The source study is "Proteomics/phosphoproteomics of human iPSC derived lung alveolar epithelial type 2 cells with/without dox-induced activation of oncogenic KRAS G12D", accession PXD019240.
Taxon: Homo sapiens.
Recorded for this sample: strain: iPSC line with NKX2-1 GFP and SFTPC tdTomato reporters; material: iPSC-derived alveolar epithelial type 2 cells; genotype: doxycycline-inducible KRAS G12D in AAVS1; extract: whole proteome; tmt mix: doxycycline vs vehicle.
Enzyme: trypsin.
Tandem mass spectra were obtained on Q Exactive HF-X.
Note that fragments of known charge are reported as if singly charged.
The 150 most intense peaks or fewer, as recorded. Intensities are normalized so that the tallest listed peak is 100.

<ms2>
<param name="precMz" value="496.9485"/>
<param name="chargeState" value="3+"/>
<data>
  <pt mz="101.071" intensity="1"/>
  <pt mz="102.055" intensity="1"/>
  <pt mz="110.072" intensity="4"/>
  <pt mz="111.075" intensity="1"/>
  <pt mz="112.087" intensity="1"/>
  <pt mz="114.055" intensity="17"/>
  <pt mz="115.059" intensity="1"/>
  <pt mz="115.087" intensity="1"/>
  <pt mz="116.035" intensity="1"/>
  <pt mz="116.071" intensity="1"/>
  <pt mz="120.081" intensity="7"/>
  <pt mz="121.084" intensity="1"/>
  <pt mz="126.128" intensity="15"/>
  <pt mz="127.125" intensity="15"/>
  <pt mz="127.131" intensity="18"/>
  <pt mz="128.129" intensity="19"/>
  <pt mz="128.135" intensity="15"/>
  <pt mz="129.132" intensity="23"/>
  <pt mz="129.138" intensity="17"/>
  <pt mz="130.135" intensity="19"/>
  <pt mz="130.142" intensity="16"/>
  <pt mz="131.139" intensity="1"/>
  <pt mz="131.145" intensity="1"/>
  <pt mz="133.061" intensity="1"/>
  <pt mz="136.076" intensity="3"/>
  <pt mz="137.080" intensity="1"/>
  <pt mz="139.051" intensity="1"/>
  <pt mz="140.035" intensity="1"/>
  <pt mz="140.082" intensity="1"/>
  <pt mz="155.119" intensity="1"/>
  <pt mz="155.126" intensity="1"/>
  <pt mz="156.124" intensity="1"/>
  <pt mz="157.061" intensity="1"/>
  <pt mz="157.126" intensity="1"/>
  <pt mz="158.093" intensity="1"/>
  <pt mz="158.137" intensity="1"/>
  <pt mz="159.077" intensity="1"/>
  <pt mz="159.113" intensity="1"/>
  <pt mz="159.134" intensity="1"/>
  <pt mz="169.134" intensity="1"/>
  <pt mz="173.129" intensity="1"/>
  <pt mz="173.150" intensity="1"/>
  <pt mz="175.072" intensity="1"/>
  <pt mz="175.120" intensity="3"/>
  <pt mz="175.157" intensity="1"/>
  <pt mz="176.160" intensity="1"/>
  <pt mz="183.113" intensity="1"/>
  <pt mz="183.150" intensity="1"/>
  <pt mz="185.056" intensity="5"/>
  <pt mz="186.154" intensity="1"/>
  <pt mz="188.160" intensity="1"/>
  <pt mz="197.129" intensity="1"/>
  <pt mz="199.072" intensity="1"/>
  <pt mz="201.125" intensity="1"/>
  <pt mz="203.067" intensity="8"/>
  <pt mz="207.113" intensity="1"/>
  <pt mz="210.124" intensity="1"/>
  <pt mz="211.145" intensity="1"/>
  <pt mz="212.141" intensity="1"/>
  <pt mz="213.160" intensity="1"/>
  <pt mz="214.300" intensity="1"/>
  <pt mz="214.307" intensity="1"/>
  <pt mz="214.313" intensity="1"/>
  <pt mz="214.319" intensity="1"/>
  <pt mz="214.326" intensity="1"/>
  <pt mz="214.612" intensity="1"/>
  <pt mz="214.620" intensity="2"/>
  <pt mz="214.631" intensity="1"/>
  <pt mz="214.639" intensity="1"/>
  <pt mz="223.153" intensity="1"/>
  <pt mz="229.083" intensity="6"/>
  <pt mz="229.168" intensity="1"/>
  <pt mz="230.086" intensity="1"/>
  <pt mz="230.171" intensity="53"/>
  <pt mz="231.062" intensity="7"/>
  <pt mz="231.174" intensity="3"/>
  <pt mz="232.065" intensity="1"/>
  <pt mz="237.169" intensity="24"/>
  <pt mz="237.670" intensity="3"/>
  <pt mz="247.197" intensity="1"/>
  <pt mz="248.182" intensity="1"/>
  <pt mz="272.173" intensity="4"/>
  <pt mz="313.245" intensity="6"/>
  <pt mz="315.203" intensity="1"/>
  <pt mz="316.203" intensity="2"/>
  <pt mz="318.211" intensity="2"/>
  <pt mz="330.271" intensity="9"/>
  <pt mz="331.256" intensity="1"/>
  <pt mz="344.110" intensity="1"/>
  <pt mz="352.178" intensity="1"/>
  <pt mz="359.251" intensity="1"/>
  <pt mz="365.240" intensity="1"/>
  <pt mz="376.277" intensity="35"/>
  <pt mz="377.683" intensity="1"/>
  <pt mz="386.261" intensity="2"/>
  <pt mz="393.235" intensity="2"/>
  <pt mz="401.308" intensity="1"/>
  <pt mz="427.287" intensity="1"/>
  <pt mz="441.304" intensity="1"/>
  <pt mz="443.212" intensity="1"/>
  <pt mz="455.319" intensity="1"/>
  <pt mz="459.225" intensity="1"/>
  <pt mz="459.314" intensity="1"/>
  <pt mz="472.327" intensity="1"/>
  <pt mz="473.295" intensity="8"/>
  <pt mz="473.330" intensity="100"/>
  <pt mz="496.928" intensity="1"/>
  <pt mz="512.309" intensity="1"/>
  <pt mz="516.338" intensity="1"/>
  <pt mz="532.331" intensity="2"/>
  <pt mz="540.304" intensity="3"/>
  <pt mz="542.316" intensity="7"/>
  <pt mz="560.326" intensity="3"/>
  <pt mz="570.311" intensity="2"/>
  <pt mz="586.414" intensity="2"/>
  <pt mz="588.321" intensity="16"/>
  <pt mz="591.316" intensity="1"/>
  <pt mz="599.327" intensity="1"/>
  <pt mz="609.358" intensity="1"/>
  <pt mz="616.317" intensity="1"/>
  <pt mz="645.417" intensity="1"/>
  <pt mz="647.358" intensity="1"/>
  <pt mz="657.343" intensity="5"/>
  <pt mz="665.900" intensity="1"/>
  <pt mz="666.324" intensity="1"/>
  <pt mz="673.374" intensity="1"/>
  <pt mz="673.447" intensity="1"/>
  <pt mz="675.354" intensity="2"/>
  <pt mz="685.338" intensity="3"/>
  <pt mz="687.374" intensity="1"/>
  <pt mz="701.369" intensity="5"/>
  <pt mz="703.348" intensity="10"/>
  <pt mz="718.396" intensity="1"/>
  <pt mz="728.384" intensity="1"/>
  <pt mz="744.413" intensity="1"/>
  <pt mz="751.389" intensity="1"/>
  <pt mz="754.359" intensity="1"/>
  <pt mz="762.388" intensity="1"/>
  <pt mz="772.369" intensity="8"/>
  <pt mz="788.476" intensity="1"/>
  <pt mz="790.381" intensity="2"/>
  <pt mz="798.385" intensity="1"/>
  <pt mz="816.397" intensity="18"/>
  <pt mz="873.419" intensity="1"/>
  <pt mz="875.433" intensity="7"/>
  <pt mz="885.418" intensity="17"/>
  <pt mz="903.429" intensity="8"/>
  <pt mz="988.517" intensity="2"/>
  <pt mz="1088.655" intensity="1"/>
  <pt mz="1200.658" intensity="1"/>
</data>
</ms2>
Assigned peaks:
mz,ion
376.277,y1
473.330,y2
237.169,y2(2+)
586.414,y3
673.447,y4
788.476,y5
114.055,b1
229.083,b2
344.110,b3
701.369,b4
816.397,b5
903.429,b6
359.251,y1-17
455.319,y2-18
798.385,b5-18
885.418,b6-18
443.212,b6-18(2+)
673.374,a4
875.433,a6
173.129,internal SL-28
175.072,internal DS-28
183.113,internal SL-18
183.150,internal LP-28
185.056,internal DS-18
201.125,internal SL
203.067,internal DS
211.145,internal LP
231.062,internal DD
473.295,internal DK(+229.16)
542.316,internal K(+229.16)DS-18
560.326,internal K(+229.16)DS
588.321,internal DDK(+229.16)
675.354,internal DK(+229.16)DS
703.348,internal DDK(+229.16)D
230.171,tag ion
126.128,tag reporter
127.125,tag reporter
127.131,tag reporter
128.129,tag reporter
128.135,tag reporter
129.132,tag reporter
129.138,tag reporter
130.135,tag reporter
130.142,tag reporter
131.139,tag reporter
131.145,tag reporter
115.059,b1 M+1
230.086,b2 M+1
231.174,tag ion M+1
232.065,internal DD M+1
237.670,y2(2+) M+1
Candidate: (+42.01)-ADDK(+229.16)DSLPK(+229.16) (0.99)
Chemical formula: C59[13C]8H111N13[15N]2O22
Bonds covered: 8 of 8
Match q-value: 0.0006
From protein: SLC35A4 upstream open reading frame protein (SLC35A4, L0R6Q1)
Protein positions: 2-10
Precursor neutral mass: 1487.824 Da
Stretches of unproven order: none